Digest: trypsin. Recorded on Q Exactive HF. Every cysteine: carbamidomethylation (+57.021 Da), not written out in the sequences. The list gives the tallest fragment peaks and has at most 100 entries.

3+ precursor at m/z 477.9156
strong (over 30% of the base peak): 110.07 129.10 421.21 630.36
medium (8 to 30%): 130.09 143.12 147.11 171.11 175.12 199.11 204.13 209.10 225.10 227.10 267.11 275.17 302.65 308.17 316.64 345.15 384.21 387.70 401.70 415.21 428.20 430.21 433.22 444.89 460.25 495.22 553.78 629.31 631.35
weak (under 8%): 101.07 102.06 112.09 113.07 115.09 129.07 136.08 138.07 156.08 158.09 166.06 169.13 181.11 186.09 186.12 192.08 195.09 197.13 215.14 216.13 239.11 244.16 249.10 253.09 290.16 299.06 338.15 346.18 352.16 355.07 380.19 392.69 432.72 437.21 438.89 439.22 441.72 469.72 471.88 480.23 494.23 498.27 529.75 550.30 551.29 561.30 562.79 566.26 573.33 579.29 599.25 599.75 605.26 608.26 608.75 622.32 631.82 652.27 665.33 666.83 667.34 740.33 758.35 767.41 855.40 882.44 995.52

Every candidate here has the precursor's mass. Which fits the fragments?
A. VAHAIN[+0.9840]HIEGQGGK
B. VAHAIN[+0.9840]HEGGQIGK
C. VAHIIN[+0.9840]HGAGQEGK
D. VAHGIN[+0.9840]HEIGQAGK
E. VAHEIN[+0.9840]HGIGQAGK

E

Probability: 99%
Labelled peaks:
ion	m/z
imm(H)	110.07
y1-H2O	129.10
y12+++	421.21
y7	630.36
y5	460.25
a2	143.12
y1	147.11
y8++	384.21
b3	308.17
y2	204.13
internal AH	209.10
internal HE	267.11
y13+++	444.89
b7++	401.70
y3	275.17
b2	171.11
y1-NH3	130.09
internal HEIN[+0.9840]	495.22
b8++	430.21
y11-H2O++	553.78
internal N[+0.9840]H-CO	225.10
imm(Q)	101.07
y6	573.33
y9++	441.72
b6	665.33
imm(E)	102.06
y12-H2O++	622.32
y9	882.44
internal GQ	186.09
y2-H2O	186.12
internal HE-CO	239.11
y8	767.41
y11++	562.79
b11++	579.29
internal AHE	338.15
b7-H2O++	392.69
y10++	498.27
internal HE-H2O	249.10
internal GQ-CO	158.09
internal HG	195.09
internal AH-CO	181.11
y13++ M+1	667.34
y10	995.52
internal AG	129.07
internal N[+0.9840]H	253.09
internal HEI	380.19
b3-H2O	290.16
y13++	666.83